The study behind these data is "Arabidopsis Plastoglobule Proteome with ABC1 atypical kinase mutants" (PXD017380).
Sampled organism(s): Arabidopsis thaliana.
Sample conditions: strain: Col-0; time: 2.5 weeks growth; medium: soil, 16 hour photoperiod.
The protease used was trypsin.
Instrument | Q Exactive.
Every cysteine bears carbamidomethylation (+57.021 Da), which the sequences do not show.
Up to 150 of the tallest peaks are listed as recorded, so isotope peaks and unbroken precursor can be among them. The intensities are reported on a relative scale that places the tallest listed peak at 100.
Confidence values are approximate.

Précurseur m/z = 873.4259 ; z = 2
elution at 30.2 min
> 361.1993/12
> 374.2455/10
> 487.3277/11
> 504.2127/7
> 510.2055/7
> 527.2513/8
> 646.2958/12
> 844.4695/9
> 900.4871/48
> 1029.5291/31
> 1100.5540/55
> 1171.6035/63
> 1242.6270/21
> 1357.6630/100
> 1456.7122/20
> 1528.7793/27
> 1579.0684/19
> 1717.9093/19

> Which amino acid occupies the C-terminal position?
K = lysine.

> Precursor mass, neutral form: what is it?
1744.837 Da, the result of (m/z minus 1.00728) times 2.

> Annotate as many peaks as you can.
y3 +NLK	374.2455
y4 +L	487.3277
y9	900.4871
y10 +E	1029.5291
y11 +A	1100.5540
y12 +A	1171.6035
y13 +A	1242.6270
y14 +D	1357.6630
y15 +V	1456.7122
b5	504.2127
b7 +AA	646.2958
PSDLN internal	527.2513

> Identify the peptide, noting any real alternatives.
{"AM(+15.99)AVDAAAEGGPSDLNLK": 0.99}

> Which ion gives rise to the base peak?
m/z 1357.6630 is identified as y14, representing the last 14 residues (DAAAEGGPSDLNLK), charge 1+.